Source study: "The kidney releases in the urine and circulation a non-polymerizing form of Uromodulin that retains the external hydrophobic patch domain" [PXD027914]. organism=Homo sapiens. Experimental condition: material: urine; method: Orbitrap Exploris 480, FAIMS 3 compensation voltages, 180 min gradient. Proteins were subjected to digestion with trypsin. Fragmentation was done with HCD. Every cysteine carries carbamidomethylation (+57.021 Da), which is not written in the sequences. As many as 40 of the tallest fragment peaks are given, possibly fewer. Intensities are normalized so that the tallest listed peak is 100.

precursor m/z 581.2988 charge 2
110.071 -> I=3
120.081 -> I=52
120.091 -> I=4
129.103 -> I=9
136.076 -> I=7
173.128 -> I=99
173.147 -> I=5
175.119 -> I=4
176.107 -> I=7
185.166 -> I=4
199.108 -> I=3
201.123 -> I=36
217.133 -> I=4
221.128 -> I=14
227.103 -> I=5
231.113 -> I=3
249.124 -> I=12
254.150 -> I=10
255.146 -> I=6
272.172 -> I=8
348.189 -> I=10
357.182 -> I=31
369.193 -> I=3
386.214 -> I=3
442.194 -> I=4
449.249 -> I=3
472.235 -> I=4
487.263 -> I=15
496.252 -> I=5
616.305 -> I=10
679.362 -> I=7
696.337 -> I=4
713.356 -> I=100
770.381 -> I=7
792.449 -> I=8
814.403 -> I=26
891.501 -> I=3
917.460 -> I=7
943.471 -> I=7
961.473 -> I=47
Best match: SIFTPETNPR (prob. 99%)
PTMs: none
Calculated mass: 1160.5826 Da
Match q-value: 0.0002
Protein match: Plasminogen (PLG, P00747)
Organism: Homo sapiens
Specificity: one end was not made by the enzyme
Annotation: F immonium at 120.081; a2 at 173.128; y1 at 175.119; int(TP) at 199.108; b2 at 201.123; int(FT-CO) at 221.128; int(PE) at 227.103; int(FT-H2O) at 231.113; int(FT) at 249.124; y2-NH3 at 255.146; y2 at 272.172; b3 at 348.189; y6++ at 357.182; y3 at 386.214; int(PETN) at 442.194; y8-H2O++ at 472.235; y4 at 487.263; y5 at 616.305; y6-NH3 at 696.337; y6 at 713.356; y7 at 814.403; y8-H2O at 943.471; y8 at 961.473